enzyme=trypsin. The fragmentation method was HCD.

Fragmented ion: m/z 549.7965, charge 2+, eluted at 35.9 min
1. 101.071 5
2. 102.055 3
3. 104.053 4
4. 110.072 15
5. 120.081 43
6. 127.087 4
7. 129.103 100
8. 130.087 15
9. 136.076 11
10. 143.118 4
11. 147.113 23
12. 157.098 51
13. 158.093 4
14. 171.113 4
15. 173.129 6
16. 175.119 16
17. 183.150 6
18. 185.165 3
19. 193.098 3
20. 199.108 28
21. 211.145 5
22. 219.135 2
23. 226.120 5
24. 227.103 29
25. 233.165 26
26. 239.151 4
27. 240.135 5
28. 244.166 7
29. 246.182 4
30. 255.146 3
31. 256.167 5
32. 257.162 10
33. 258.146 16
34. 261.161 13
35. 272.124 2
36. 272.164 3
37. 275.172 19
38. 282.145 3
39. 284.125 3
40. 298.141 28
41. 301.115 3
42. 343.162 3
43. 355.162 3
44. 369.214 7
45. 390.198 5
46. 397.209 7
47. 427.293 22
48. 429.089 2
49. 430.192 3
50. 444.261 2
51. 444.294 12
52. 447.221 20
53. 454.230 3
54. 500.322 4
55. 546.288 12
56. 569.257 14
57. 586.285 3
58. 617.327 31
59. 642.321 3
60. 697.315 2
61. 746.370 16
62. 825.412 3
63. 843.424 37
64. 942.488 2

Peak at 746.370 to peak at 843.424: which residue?
A difference of 97.054 is observed; it matches proline (P), residue mass 97.053.

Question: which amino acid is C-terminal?
Lysine, written K.

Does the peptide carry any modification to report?
Yes. The peptide carries the following: carbamylation on the N-terminus.

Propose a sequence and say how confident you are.
- (carb)-LVPEAVGDQK [0.99]

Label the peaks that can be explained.
129.103: a1
157.098: b1
843.424: y8
617.327: y6
227.103: internal-PE
298.141: internal-PEA
199.108: internal-PE-CO
147.113: y1
447.221: y4
275.172: y2
746.370: y7
258.146: y2-NH3
130.087: y1-NH3
569.257: internal-PEAVGD
546.288: y5
257.162: y2-H2O
397.209: internal-VPEA
256.167: b2
101.071: immonium Q
390.198: y3
143.118: internal-AV-CO
171.113: internal-AV
825.412: y8-H2O
430.192: y4-NH3
102.055: immonium E
301.115: internal-GDQ
454.230: internal-PEAVG
343.162: internal-AVGD
272.124: internal-VGD
942.488: y9

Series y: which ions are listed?
y1, y2, y3, y4, y5, y6, y7, y8 and y9.

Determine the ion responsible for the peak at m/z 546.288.
The signal at m/z 546.288 is annotated y5: the last 5 residues (VGDQK), charge 1+.